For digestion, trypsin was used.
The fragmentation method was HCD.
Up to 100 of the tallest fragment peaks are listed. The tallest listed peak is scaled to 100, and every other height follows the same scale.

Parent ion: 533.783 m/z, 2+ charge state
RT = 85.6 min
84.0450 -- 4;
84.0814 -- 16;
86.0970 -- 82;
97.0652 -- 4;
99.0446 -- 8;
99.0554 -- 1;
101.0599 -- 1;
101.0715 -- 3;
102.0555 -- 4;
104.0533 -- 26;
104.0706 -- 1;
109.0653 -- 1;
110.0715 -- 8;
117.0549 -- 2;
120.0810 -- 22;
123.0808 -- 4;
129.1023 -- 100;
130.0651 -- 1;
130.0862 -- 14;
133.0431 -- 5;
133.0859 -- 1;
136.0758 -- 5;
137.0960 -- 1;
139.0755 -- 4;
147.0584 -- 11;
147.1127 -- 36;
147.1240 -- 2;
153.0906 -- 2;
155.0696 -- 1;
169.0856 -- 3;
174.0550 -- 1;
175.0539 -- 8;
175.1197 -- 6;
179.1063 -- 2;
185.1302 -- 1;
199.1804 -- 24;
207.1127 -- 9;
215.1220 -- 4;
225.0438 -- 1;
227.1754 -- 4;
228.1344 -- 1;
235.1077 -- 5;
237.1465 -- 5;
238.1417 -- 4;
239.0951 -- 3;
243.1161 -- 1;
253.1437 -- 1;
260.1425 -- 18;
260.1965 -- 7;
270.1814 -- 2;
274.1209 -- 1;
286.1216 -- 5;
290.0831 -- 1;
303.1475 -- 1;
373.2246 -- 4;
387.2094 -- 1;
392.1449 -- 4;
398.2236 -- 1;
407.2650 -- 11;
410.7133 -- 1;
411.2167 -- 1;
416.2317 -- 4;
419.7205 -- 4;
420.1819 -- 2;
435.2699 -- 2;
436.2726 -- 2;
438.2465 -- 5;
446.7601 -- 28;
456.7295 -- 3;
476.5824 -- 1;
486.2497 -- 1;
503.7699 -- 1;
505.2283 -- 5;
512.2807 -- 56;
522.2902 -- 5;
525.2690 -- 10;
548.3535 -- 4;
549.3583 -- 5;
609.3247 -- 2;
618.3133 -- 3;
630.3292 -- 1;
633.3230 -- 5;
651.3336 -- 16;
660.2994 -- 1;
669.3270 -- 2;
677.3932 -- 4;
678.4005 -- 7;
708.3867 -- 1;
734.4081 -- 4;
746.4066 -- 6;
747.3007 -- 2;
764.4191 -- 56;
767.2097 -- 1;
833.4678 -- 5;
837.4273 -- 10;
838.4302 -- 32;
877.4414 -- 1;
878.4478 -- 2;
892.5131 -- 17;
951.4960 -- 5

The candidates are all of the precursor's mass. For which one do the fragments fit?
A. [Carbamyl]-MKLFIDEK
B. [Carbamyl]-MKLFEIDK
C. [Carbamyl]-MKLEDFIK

C, sequence [Carbamyl]-MKLEDFIK. The b and y ions that match come to 8 for A, 8 for B and 12 for C.

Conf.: very strong
Marked peaks:
y1 +K: 147.1127
y2 +I: 260.1965
y3 +F: 407.2650
y4 +D: 522.2902
y5 +E: 651.3336
y6 +L: 764.4191
y7 +K: 892.5131
y7^2: 446.7601
b1 +[Carbamyl]-M: 175.0539
b2 +K: 303.1475
b3 +L: 416.2317
b5 +ED: 660.2994
y1-H2O: 129.1023
y1-NH3: 130.0862
y5-H2O: 633.3230
y6-H2O: 746.4066
y7-NH3^2: 438.2465
b2-NH3: 286.1216
b3-H2O: 398.2236
a1: 147.0584
precursor-NH3^2: 525.2690
int EDF: 392.1449
int LEDF: 505.2283
imm. E-H2O: 84.0450
imm. K-NH3: 84.0814
imm. L/I: 86.0970
imm. E: 102.0555
imm. M: 104.0533
imm. F: 120.0810